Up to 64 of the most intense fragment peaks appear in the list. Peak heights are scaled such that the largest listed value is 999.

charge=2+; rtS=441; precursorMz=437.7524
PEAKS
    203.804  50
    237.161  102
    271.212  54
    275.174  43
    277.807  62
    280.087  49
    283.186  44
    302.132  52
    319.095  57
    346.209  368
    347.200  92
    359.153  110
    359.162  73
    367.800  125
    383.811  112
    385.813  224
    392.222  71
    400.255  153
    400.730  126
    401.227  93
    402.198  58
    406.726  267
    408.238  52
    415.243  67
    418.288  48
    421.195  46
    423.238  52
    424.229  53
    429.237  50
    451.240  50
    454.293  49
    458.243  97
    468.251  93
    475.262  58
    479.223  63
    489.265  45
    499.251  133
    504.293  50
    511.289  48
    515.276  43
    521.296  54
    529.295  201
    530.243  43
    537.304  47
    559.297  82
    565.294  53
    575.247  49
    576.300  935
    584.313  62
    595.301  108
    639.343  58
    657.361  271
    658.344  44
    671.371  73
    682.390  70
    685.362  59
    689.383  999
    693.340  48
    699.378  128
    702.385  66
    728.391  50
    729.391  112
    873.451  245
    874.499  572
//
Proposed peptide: K[Carbamidomethyl]LTEAGAK
Confidence: likely, 75%
Runners-up: [Carbamidomethyl]-KLTEAGAK (unlikely, 15%)
The fragments leave the site open.
From protein: Large ribosomal subunit protein bL12 (rplL, B8GZW2) | Location: 116-123 | Organism: Caulobacter vibrioides | Measured neutral mass: 873.490 Da
Peak annotations (best match): 275.174 (y3 +GAK), 346.209 (y4 +A), 576.300 (y6 +TE), 689.383 (y7 +L), 400.255 (b3 +K[Carbamidomethyl]LT), 529.295 (b4 +E), 657.361 (b6 +AG), 728.391 (b7 +A), 671.371 (y7-H2O), 511.289 (b4-H2O), 639.343 (b6-H2O), 271.212 (a2), 429.237 (prec-NH3^2+), 874.499 (prec)

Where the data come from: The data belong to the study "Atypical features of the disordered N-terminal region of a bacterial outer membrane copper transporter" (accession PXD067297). Sample: Caulobacter vibrioides NA1000. Sample details: strain: NA1000; medium: PYE. Digestion: trypsin. MS used: timsTOF Pro.